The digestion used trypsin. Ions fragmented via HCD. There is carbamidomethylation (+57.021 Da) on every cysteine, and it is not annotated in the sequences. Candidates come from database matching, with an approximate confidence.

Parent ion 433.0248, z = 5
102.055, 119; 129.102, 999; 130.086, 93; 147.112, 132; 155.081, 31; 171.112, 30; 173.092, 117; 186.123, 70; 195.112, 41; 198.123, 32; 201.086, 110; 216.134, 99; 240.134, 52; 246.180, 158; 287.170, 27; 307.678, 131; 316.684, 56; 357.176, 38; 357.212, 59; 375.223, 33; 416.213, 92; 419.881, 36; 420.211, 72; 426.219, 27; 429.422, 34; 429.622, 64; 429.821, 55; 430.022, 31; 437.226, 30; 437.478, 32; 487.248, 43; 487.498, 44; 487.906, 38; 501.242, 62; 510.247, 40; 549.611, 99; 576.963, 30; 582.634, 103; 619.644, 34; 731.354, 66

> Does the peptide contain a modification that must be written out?
Nope.

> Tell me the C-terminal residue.
Lysine (K).

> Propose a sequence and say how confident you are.
SKAEVGKGEQKEEEEKEVK
How sure: confident

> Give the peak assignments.
147.112 y1, 246.180 y2, 375.223 y3, 316.684 y5^2+, 510.247 y8^2+, 731.354 y12^2+, 487.906 y12^3+, 549.611 y14^3+, 582.634 y15^3+, 216.134 b2, 287.170 b3, 416.213 b4, 129.102 y1-18, 130.086 y1-17, 357.212 y3-18, 307.678 y5-18^2+, 501.242 y8-18^2+, 198.123 b2-18, 429.422 precursor-18^5+, 429.622 precursor-17^5+, 173.092 internal-AE-28, 186.123 internal-GK, 201.086 internal-AE, 357.176 internal-AEVG, 102.055 immonium E, 429.821 precursor-17^5+ 13C, 430.022 precursor-17^5+ 13C2